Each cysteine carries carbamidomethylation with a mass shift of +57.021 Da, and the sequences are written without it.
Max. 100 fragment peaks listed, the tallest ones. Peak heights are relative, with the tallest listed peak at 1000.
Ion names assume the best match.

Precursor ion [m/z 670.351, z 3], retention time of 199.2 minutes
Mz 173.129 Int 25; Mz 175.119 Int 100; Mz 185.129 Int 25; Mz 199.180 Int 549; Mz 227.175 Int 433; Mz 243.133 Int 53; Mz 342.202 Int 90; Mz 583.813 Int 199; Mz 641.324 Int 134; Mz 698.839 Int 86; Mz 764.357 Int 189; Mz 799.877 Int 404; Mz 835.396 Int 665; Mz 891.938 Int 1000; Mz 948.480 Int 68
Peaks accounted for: 175.119 (y1 +R) | 583.813 (y9^2) | 641.324 (y10^2 +D) | 698.839 (y11^2 +D) | 764.357 (y12^2 +M) | 799.877 (y13^2 +A) | 835.396 (y14^2 +A) | 891.938 (y15^2 +L) | 948.480 (y16^2 +L) | 227.175 (b2 +IL) | 199.180 (a2) | 185.129 (int. LA) | 243.133 (int. LE)
Sequence: ILLAAMDDTSLREYLER
Assignment confidence: firm, 99%
Chemical formula: C87H145N23O29S
Theoretical neutral mass: 2008.0299 Da
Backbone bonds with an ion: 9 of 16
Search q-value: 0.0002
Source protein: Transcription regulatory protein (Pca regulon) (pcaR, Q88N41)
Protein positions: 182-198
Species: Pseudomonas putida

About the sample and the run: The biological source of the sample is Pseudomonas putida KT2440. Recorded for this sample: strain: PaW85 (KT2440 isogenic); material: whole cells; genotype: rluA deletion; medium: M9 glucose + casamino acids; time: mid-log phase. The sample was digested using trypsin. Tandem mass spectra were obtained on LTQ Orbitrap XL.